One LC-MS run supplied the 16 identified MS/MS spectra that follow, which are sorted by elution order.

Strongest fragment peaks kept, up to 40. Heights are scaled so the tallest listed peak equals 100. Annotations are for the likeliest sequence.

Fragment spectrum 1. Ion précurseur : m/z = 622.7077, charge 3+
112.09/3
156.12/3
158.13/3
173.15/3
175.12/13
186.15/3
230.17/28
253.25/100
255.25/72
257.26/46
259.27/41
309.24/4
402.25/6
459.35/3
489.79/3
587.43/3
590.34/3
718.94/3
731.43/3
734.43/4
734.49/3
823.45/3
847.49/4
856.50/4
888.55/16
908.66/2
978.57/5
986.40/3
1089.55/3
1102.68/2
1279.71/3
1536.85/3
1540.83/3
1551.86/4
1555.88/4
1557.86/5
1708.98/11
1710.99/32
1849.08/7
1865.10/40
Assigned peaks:
112.09  immonium R-NH3
175.12  y1
230.17  intact tag
402.25  y3
489.79  b4++
587.43  b1
734.49  b2
888.55  y5
978.57  b4
Leading candidate: (+229.16)-K(+229.16)FEDK(+229.16)EVQR
Probability: 90%
Lower-ranked matches: none close
Modified residues: a TMT 6/10/11-plex tag on the N-terminus, a TMT 6/10/11-plex tag on K1 and a TMT 6/10/11-plex tag on K5; Protein's organism: Pisum sativum; Observed mass: 1865.101 Da

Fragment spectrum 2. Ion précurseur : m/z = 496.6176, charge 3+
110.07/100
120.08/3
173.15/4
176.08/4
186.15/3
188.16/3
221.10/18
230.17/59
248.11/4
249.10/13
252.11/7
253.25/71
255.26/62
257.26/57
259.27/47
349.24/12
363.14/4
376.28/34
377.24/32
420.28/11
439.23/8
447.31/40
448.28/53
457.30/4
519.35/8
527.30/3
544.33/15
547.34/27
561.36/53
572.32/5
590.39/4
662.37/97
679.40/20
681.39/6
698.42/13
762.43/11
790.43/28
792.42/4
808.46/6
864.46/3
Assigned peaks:
110.07  immonium H
120.08  immonium F
230.17  intact tag
252.11  int HN
349.24  a1
376.28  y1
377.24  b1
420.28  a2
447.31  y2
448.28  b2
519.35  a3
544.33  y3-NH3
547.34  b3
561.36  y3
662.37  b4
681.39  y4-NH3
698.42  y4
762.43  a5
790.43  b5
Leading candidate: (+229.16)-FAVDQHNAK(+229.16)
Probability: 99%
Lower-ranked matches: none close
Modified residues: a TMT 6/10/11-plex tag on the N-terminus and a TMT 6/10/11-plex tag on K9; Protein's organism: Pisum sativum; Observed mass: 1486.831 Da

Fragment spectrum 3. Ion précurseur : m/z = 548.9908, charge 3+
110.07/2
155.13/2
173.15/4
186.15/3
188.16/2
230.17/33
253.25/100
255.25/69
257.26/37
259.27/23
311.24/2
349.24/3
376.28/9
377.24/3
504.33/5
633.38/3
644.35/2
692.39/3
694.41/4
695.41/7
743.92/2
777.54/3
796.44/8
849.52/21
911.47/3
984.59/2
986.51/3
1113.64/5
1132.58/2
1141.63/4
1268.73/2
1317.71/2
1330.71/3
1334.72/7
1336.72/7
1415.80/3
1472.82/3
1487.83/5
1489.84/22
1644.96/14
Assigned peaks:
230.17  intact tag
349.24  a1
376.28  y1
377.24  b1
504.33  y2
633.38  y3
796.44  y4
849.52  b3
911.47  y5
1113.64  a5
1141.63  b5
1268.73  y6
1644.96  precursor
Leading candidate: (+229.16)-FK(+229.16)DYEQK(+229.16)
Probability: 90%
Lower-ranked matches: none close
Modified residues: a TMT 6/10/11-plex tag on the N-terminus, a TMT 6/10/11-plex tag on K2 and a TMT 6/10/11-plex tag on K7; Protein's organism: Pisum sativum; Observed mass: 1643.951 Da

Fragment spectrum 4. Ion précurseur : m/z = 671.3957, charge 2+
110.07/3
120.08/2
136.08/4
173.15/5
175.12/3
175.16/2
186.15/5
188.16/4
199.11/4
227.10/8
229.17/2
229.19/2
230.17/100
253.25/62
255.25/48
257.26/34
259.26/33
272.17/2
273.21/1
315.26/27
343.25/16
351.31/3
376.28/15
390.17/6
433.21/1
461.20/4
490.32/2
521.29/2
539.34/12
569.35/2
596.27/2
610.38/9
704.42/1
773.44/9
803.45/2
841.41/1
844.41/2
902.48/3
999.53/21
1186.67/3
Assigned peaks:
136.08  immonium Y
230.17  intact tag
315.26  a1
343.25  b1
376.28  y1
390.17  int PEY
461.20  int PEYA
539.34  y2
569.35  b3
610.38  y3
773.44  y4
803.45  b5
902.48  y5
999.53  y6
Leading candidate: (+229.16)-IPEYAYK(+229.16)
Probability: 99%
Lower-ranked matches: none close
Modified residues: a TMT 6/10/11-plex tag on the N-terminus and a TMT 6/10/11-plex tag on K7; Protein's organism: Pisum sativum; Observed mass: 1340.777 Da

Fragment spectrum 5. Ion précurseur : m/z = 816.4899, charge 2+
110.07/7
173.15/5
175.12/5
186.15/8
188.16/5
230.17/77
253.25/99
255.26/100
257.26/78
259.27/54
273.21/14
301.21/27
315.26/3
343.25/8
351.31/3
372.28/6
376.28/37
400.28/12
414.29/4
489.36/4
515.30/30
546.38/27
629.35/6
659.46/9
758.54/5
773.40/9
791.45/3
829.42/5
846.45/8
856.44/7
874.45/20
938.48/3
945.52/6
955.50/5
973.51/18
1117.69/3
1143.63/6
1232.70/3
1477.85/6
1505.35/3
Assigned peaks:
230.17  intact tag
273.21  a1
301.21  b1
372.28  a2
376.28  y1
400.28  b2
489.36  y2
515.30  b3
546.38  y3
629.35  b4
659.46  y4
758.54  y5
773.40  b6
846.45  a7
856.44  b7-H2O
874.45  b7
945.52  a8
955.50  b8-H2O
973.51  b8
1117.69  y9
1143.63  b10
1232.70  y10
Leading candidate: (+229.16)-AVDNSGTVIGIK(+229.16)
Probability: 99%
Lower-ranked matches: none close
Modified residues: a TMT 6/10/11-plex tag on the N-terminus and a TMT 6/10/11-plex tag on K12; Protein's organism: Pisum sativum; Observed mass: 1630.965 Da

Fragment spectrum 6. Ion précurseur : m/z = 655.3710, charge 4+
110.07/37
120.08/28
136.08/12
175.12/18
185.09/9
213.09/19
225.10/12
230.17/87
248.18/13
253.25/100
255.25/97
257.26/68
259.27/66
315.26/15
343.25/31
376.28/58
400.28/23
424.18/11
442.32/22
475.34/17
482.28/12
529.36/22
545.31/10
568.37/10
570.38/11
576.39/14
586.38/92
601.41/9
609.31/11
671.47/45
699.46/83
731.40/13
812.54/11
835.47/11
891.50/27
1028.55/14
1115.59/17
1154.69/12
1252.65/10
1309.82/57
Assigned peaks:
110.07  immonium H
230.17  intact tag
315.26  a1
343.25  b1
376.28  y1
442.32  b2
475.34  y2
529.36  b3
568.37  b4-H2O
576.39  y3
586.38  b4
671.47  a5
699.46  b5
812.54  b6
891.50  y6
1028.55  y7
1115.59  y8
1252.65  y9
Leading candidate: (+229.16)-LVSGLIPDAGTIHSHGEETVK(+229.16)
Probability: 99%
Lower-ranked matches: none close
Modified residues: a TMT 6/10/11-plex tag on the N-terminus and a TMT 6/10/11-plex tag on K21; Protein's organism: Pisum sativum; Observed mass: 2617.455 Da

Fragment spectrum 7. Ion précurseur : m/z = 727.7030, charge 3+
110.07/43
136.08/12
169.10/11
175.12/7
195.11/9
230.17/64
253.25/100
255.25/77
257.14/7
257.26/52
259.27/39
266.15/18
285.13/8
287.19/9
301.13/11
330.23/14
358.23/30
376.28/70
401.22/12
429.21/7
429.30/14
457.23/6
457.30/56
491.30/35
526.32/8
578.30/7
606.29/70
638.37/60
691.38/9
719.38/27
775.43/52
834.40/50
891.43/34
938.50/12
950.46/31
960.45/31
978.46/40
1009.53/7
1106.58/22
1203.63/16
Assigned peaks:
110.07  immonium H
136.08  immonium Y
169.10  int PA
195.11  int PP
230.17  intact tag
257.14  int HF-CO
266.15  int PPA
285.13  int HF
287.19  b1
301.13  int YH
330.23  a2
358.23  b2
376.28  y1
429.21  int PPAY
429.30  a3
457.30  b3
491.30  y2
578.30  a4
606.29  b4
638.37  y3
691.38  a5
719.38  b5
775.43  y4
834.40  b6
891.43  b7
938.50  y5
950.46  a8
960.45  b8-H2O
978.46  b8
1009.53  y6
1106.58  y7
1203.63  y8
Leading candidate: [+229.1629]-GAVC[+45.9877]LDGSPPAYHFDK[+229.1629]
Probability: 90%
Lower-ranked matches: none close
Protein's organism: Pisum sativum; Observed mass: 2180.087 Da

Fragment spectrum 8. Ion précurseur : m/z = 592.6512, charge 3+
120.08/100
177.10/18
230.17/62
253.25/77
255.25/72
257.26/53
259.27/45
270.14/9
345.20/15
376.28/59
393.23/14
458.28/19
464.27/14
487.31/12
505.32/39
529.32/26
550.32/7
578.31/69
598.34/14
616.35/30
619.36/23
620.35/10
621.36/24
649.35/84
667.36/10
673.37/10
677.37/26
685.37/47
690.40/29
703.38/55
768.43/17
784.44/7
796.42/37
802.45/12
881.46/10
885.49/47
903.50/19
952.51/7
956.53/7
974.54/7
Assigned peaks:
120.08  immonium F
230.17  intact tag
376.28  y1
393.23  b1
464.27  b2
487.31  y2-H2O
505.32  y2
550.32  a3
578.31  b3
620.35  y3
621.36  a4
649.35  b4
677.37  y4
768.43  a5
796.42  b5
881.46  y6
952.51  b7
Leading candidate: (+229.16)-YANAFVGFGDEK(+229.16)
Probability: 99%
Lower-ranked matches: none close
Modified residues: a TMT 6/10/11-plex tag on the N-terminus and a TMT 6/10/11-plex tag on K12; Protein's organism: Pisum sativum; Observed mass: 1774.932 Da

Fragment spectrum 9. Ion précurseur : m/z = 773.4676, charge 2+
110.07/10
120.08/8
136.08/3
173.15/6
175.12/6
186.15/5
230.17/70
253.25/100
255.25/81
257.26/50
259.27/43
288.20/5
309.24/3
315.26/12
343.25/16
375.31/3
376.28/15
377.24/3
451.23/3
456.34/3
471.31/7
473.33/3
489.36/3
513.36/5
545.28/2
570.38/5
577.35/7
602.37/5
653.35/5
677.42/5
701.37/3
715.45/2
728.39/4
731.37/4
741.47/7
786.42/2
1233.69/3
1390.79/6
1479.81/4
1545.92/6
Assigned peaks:
230.17  intact tag
315.26  a1
343.25  b1
376.28  y1
456.34  b2
513.36  b3
577.35  y3
741.47  b5
1545.92  precursor
Leading candidate: (+229.16)-IIGIDIDSNK(+229.16)
Probability: 90%
Lower-ranked matches: none close
Modified residues: a TMT 6/10/11-plex tag on the N-terminus and a TMT 6/10/11-plex tag on K10; Observed mass: 1544.921 Da

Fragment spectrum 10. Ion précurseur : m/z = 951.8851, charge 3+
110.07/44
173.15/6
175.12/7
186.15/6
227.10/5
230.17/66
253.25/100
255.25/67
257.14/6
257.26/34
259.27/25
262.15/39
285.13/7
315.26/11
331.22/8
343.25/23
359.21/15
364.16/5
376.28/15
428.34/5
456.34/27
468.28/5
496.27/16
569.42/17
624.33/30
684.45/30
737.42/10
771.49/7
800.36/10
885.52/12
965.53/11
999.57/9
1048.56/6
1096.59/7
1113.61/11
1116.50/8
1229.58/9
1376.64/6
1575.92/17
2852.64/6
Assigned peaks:
110.07  immonium H
230.17  intact tag
331.22  a1
359.21  b1
376.28  y1
468.28  a2
496.27  b2
624.33  b3
737.42  b4
965.53  b6
1048.56  b7-H2O
1575.92  y10
Leading candidate: (+229.16)-EHQIIDTLVGPTLK(+229.16)DEVMK(+229.16)
Probability: 90%
Lower-ranked matches: none close
Modified residues: a TMT 6/10/11-plex tag on the N-terminus, a TMT 6/10/11-plex tag on K14 and a TMT 6/10/11-plex tag on K19; Observed mass: 2852.633 Da
Likely also present: (+229.16)-IIIDSNNNPEHFLTTNPYYDSR [z=3] - y1 175.12, y2 262.15, b2 456.34, b3 569.42, b4 684.45, b5 771.49, y6 800.36, b6 885.52, b7 999.57, b8 1113.61, y9 1116.50, y10 1229.58

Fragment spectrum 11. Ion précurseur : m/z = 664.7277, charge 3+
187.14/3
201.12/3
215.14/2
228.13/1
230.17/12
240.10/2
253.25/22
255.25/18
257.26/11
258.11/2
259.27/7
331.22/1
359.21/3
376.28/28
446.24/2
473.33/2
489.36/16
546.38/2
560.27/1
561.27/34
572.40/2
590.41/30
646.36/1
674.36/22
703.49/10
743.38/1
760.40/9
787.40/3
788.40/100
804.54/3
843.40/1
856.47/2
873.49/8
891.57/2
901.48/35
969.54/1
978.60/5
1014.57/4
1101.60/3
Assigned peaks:
187.14  int TI-CO
201.12  int IS
215.14  int TI
228.13  int LN
230.17  intact tag
331.22  a1
359.21  b1
376.28  y1
446.24  b2
489.36  y2
561.27  b3
572.40  y3-H2O
590.41  y3
646.36  a4
674.36  b4
703.49  y4
760.40  a5
788.40  b5
804.54  y5
873.49  a6
891.57  y6
901.48  b6
978.60  y7
1014.57  b7
1101.60  b8
Leading candidate: (+229.16)-ESDLNIISSTITLK(+229.16)
Probability: 99%
Lower-ranked matches: none close
Modified residues: a TMT 6/10/11-plex tag on the N-terminus and a TMT 6/10/11-plex tag on K14; Protein's organism: Pisum sativum; Observed mass: 1991.161 Da

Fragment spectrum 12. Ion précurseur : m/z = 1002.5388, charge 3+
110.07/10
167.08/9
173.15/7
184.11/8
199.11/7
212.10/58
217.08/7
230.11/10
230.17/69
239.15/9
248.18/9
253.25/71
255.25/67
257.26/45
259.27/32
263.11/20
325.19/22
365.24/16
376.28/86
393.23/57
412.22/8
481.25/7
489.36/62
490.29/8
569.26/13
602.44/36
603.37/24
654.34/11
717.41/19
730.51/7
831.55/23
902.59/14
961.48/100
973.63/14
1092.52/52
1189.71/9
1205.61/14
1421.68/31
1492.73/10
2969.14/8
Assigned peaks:
184.11  int PN-CO
212.10  int PN
217.08  int TD
230.11  int TQ
230.17  intact tag
325.19  int PLN
365.24  a1
376.28  y1
393.23  b1
412.22  int PNLS
489.36  y2
490.29  b2
569.26  int PLNED
602.44  y3
603.37  b3
717.41  b4
730.51  y4
831.55  y5
902.59  y6
961.48  b6
973.63  y7
1092.52  b7
1189.71  y9
1205.61  b8
1421.68  b10
1492.73  b11
Leading candidate: (+229.16)-YPLNEDMLTDAPNLSEAATQLIK(+229.16)
Probability: 99%
Lower-ranked matches: none close
Modified residues: a TMT 6/10/11-plex tag on the N-terminus and a TMT 6/10/11-plex tag on K23; Observed mass: 3004.595 Da

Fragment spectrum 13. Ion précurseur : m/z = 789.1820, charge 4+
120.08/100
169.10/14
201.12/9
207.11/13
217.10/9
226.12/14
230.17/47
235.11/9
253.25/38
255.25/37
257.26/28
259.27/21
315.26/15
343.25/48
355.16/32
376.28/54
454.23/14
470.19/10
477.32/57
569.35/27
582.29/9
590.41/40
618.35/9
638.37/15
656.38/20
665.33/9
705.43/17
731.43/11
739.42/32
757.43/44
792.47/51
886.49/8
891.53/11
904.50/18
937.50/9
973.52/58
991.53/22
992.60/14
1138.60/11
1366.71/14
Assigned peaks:
120.08  immonium F
169.10  int PA
201.12  int TV
207.11  int FS-CO
217.10  int FS-H2O
226.12  int PAG
230.17  intact tag
235.11  int FS
315.26  a1
343.25  b1
355.16  int PAGE
376.28  y1
454.23  int PAGEV
477.32  y2
569.35  b3
582.29  int PAGEVQ
590.41  y3
638.37  b4-H2O
656.38  b4
705.43  y4
739.42  b5-H2O
757.43  b5
792.47  y5
886.49  b6-H2O
891.53  y6
904.50  b6
973.52  b7-H2O
991.53  b7
1138.60  b8
1366.71  b10
Leading candidate: (+229.16)-LPESTFSFLDPAGEVQTITVSDLTK(+229.16)
Probability: 99%
Lower-ranked matches: none close
Modified residues: a TMT 6/10/11-plex tag on the N-terminus and a TMT 6/10/11-plex tag on K25; Protein's organism: Pisum sativum; Observed mass: 3152.699 Da

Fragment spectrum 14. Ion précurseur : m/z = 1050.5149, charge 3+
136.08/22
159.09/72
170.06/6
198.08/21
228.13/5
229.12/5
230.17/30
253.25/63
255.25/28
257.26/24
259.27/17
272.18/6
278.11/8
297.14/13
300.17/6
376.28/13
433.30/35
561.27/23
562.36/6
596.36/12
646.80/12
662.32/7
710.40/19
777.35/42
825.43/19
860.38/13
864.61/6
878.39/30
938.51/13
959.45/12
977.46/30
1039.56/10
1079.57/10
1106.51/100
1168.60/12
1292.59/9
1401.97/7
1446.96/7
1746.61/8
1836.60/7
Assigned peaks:
136.08  immonium Y
159.09  immonium W
228.13  int NI
229.12  int VE
230.17  intact tag
272.18  int IW-CO
278.11  int YN
300.17  int IW
376.28  y1
433.30  y2
561.27  b3
596.36  y3
662.32  b4
710.40  y4
777.35  b5
825.43  y5
860.38  b6-H2O
878.39  b6
938.51  y6
959.45  b7-H2O
977.46  b7
1039.56  y7
1106.51  b8
1168.60  y8
1292.59  b9
Leading candidate: (+229.16)-TDDTDTVEWYNIWLETLDNYGK(+229.16)
Probability: 99%
Lower-ranked matches: none close
Modified residues: a TMT 6/10/11-plex tag on the N-terminus and a TMT 6/10/11-plex tag on K22; Protein's organism: Pisum sativum; Observed mass: 3148.523 Da

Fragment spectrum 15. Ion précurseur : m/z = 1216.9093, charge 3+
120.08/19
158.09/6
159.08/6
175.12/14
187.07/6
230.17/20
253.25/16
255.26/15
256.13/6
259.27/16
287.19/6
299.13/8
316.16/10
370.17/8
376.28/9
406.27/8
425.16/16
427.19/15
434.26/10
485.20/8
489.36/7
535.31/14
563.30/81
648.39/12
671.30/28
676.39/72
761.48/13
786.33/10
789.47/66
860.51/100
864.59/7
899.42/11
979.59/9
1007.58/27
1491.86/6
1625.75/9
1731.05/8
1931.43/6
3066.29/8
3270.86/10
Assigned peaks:
120.08  immonium F
158.09  y1-NH3
159.08  int GT
175.12  y1
187.07  int GE
230.17  intact tag
256.13  int PGT
287.19  b1
299.13  int PSN
370.17  int PGTN
406.27  a2
425.16  y3
427.19  int PSNQ
434.26  b2
485.20  int PGTND
535.31  a3
563.30  b3
648.39  a4
671.30  y5
676.39  b4
761.48  a5
786.33  y6
789.47  b5
860.51  b6
899.42  y7
979.59  a7
1007.58  b7
Leading candidate: [+229.1629]-GFEILAFPSNQFGEEEPGTNDQILDFVC[+45.9877]TR
Probability: 90%
Lower-ranked matches: none close
Protein's organism: Pisum sativum; Observed mass: 3647.706 Da

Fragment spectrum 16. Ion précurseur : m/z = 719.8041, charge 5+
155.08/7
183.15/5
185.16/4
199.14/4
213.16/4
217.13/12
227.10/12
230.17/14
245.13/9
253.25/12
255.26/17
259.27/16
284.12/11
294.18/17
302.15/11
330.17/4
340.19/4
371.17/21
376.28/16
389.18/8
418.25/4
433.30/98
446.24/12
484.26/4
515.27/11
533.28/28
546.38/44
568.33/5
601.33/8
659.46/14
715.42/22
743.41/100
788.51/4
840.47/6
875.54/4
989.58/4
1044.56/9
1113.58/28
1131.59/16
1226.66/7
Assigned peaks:
155.08  int GP
185.16  int IV-CO
199.14  int VV
213.16  int IV
217.13  int PF-CO
227.10  int PE
230.17  intact tag
245.13  int PF
284.12  int GPE
302.15  int PFG
330.17  int SEL
340.19  int PEL
376.28  y1
389.18  int PFGS
418.25  a2
433.30  y2
446.24  b2
515.27  b3-H2O
533.28  b3
546.38  y3
601.33  int PFGSIV
659.46  y4
715.42  a5
743.41  b5
788.51  y5
840.47  b6
875.54  y6
989.58  y7
1044.56  b8
1113.58  b9-H2O
1131.59  b9
1226.66  b10-H2O
Leading candidate: (+229.16)-SESPLPFGSIVVLEDPLTVGPELNSELIGK(+229.16)
Probability: 90%
Lower-ranked matches: none close
Modified residues: a TMT 6/10/11-plex tag on the N-terminus and a TMT 6/10/11-plex tag on K30; Protein's organism: Pisum sativum; Observed mass: 3593.984 Da

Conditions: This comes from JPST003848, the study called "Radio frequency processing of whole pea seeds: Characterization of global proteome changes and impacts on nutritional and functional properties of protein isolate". The sample was sourced from Lathyrus oleraceus subsp. oleraceus. Peptides were generated by digestion with trypsin. Source instrument: Q Exactive.